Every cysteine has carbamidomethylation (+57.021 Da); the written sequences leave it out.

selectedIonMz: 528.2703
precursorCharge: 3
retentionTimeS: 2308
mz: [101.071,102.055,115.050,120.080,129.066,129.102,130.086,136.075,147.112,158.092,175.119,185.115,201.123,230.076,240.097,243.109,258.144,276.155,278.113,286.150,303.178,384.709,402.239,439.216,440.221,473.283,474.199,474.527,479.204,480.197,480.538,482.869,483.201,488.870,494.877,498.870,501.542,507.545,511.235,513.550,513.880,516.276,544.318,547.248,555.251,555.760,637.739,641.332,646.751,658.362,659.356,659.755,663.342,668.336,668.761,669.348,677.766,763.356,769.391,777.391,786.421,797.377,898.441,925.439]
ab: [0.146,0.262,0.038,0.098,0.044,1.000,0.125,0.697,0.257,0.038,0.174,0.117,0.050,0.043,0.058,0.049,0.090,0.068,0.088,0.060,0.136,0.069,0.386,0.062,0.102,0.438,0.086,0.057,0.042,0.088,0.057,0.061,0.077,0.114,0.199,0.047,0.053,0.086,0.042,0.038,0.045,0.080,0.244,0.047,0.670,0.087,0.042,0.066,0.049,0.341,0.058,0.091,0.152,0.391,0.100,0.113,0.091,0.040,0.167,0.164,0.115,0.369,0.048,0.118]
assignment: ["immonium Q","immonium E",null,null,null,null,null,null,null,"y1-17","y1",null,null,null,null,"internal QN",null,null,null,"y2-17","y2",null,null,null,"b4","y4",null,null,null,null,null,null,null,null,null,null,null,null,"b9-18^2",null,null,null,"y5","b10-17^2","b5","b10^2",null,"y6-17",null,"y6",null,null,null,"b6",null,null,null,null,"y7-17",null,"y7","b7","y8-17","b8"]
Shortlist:
  RGPEDLEQNAAVQR, 0.99
Mods: none
Calculated mass: 1581.7859 Da
Precursor mass error: +2.0 ppm
Bond coverage: 9 of 13
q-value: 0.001

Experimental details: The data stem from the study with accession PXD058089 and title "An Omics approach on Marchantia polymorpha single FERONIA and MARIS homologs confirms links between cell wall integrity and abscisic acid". This one is from Marchantia polymorpha. Experimental condition: run type: fraction series; material: thallus with rhizoids; pooled conditions: Tak-1, Tak-2, Mpfer-1, Mpmri-1; extract: strong cation exchange fractionation; fraction: SCX fraction 7. Digestion was done with trypsin. The measurements used Q Exactive Plus as the mass spectrometer and HCD for fragmentation.